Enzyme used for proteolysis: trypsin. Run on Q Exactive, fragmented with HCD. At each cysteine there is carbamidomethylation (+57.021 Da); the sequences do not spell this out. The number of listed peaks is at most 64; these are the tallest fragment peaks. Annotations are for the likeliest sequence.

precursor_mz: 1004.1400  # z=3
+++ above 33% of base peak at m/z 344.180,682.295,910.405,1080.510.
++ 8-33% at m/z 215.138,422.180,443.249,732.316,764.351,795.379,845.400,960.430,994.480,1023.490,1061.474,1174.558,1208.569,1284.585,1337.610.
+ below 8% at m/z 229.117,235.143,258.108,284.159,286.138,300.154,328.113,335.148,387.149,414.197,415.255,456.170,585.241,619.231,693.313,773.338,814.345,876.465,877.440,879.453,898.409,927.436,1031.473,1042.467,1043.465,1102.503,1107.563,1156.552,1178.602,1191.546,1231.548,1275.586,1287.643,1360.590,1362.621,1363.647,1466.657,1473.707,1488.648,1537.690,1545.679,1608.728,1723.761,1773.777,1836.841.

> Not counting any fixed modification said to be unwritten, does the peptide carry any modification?
No, there is none to report.

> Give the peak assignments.
682.295 y5 | 344.180 b3 | 910.405 y7 | 1080.510 y9 | 795.379 y6 | 215.138 b2 | 443.249 b4 | 1284.585 y22++ | 732.316 internal PDDQYI | 1208.569 y10 | 1023.490 y8 | 1174.558 b10 | 1337.610 y11 | 1061.474 b9 | 422.180 y3 | 619.231 internal PDDQY | 1466.657 y12 | 415.255 a4 | 1191.546 y10-NH3 | 229.117 internal EV | 898.409 b8 | 1537.690 y13 | 456.170 internal PDDQ | 1287.643 b11 | 1043.465 b9-H2O | 335.148 y2 | 258.108 internal EQ | 585.241 y4 | 1723.761 y15 | 387.149 internal EEQ | 328.113 internal PDD | 1156.552 b10-H2O | 300.154 internal LDA | 414.197 internal QGID | 1473.707 b13 | 1836.841 y16 | 1608.728 y14 | 286.138 internal GID

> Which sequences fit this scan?
1. TIEVPDDQYILDAAEEQGIDLPYSCR (99%)

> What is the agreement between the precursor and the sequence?
A theoretical m/z of 1004.1377 puts the error at +2.3 ppm.